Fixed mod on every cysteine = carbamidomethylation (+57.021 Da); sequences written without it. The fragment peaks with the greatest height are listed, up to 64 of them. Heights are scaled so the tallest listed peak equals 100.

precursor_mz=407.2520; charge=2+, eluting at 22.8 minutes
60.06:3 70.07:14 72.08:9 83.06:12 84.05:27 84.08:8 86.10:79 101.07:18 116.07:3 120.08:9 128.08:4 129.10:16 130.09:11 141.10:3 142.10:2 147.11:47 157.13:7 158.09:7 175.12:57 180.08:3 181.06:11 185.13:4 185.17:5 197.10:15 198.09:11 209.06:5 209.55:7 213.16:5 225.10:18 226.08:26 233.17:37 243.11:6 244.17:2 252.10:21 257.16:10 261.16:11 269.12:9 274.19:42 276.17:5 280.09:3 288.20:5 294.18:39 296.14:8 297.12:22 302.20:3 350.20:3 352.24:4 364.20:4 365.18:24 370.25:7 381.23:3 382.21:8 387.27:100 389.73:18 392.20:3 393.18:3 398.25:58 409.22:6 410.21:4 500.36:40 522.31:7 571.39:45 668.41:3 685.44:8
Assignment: QNALLVR
Confidence: 0.50
Not ruled out: QNALIVR, 0.50
Leucine and isoleucine cannot be told apart here.
Observed mass: 812.489 Da
Peak assignments for the first candidate: [(72.08, "Imm-V"), (84.05, "Imm-Q-NH3"), (86.10, "Imm-L/I"), (101.07, "a1"), (157.13, "int AL-CO"), (158.09, "y1-NH3"), (175.12, "y1"), (185.13, "int AL"), (185.17, "int LV-CO"), (213.16, "int LV"), (225.10, "b2-H2O"), (226.08, "b2-NH3"), (243.11, "b2"), (257.16, "y2-NH3"), (274.19, "y2"), (296.14, "b3-H2O"), (297.12, "b3-NH3"), (370.25, "y3-NH3"), (387.27, "y3"), (398.25, "prec-H2O++"), (409.22, "b4-H2O"), (410.21, "b4-NH3"), (500.36, "y4"), (522.31, "b5-H2O"), (571.39, "y5"), (668.41, "y6-NH3"), (685.44, "y6")]

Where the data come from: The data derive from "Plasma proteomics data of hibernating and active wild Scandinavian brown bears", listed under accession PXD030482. Biological source: Ursus arctos arctos. The sample: material: blood plasma (EDTA); extract: 50K MWCO filter permeate. The peptides result from digestion with trypsin. Instrument: Q Exactive HF (fragmentation by HCD).